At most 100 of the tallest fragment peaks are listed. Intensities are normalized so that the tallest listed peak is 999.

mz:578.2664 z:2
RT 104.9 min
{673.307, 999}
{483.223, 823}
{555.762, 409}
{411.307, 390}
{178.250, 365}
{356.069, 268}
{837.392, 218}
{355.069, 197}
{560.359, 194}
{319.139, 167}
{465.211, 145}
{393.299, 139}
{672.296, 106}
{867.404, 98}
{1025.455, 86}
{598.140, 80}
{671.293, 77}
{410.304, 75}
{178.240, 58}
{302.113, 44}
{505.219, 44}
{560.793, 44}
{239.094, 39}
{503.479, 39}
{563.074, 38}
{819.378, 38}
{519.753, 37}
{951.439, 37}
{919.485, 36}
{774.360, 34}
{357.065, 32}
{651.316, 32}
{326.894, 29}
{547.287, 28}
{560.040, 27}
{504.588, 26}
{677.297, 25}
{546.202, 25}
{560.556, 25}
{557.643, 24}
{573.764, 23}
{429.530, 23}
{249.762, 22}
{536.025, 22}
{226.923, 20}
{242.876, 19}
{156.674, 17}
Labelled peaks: 673.31: y5, 483.22: b4, 837.39: b7, 319.14: y2, 465.21: b4-H2O, 302.11: y2-NH3, 505.22: y3, 819.38: b7-H2O, 951.44: b8, 774.36: y6, 651.32: b6
Candidate: FSFTPAWNW
Estimated confidence: very high
Modified residues: none
Chemical formula: C59H70N12O13
Theoretical neutral mass: 1154.5185 Da
Bond coverage: 5 of 8
Protein match: Apoptosis-associated speck-like protein containing a CARD (PYCARD, Q9ULZ3)
Measured neutral mass: 1154.518 Da

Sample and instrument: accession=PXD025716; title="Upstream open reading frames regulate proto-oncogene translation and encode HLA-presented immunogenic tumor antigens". Material from Homo sapiens was analysed. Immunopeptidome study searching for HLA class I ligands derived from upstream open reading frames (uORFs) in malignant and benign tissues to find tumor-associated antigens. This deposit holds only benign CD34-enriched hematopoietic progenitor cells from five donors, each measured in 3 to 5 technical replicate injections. The sample: material: CD34-enriched hematopoietic progenitor cells from mobilized blood; clinical group: benign (no hematological malignancy); extract: HLA class I peptides (W6/32 immunoaffinity); method: nano-LC-MS/MS, Orbitrap Fusion Lumos, CID, positive. Was there a digestion step? No, the peptides were measured without protease treatment. These are CID spectra.